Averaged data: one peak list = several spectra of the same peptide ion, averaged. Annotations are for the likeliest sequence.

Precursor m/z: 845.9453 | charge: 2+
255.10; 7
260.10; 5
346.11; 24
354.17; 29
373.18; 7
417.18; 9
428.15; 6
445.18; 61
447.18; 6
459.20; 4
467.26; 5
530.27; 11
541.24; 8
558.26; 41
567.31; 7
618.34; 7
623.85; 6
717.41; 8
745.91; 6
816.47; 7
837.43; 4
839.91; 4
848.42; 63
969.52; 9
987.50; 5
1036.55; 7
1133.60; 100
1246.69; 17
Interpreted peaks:
260.10: int(C[Carbamidomethyl]V)
346.11: b3
373.18: int(C[Carbamidomethyl]VI)
417.18: a4
428.15: b4-NH3
445.18: b4
530.27: a5
541.24: b5-NH3
558.26: b5
567.31: y11++
618.34: y6
623.85: y12++
717.41: y7
816.47: y8
837.43: prec-NH3++
1036.55: y10
1133.60: y11
1246.69: y12
Proposed peptides:
1. NAC[Carbamidomethyl]VIPGYVVEGTLAK (90%)
Molecular formula: C75H123N19O23S | Theoretical neutral mass: 1689.8760 Da | Explained intensity: 71% | Backbone bonds with an ion: 7 of 15 | Order taken from the database: N1-C3, G7-Y8, E11-K16

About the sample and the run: The sample comes from Zea mays. Fragmentation technique: CID.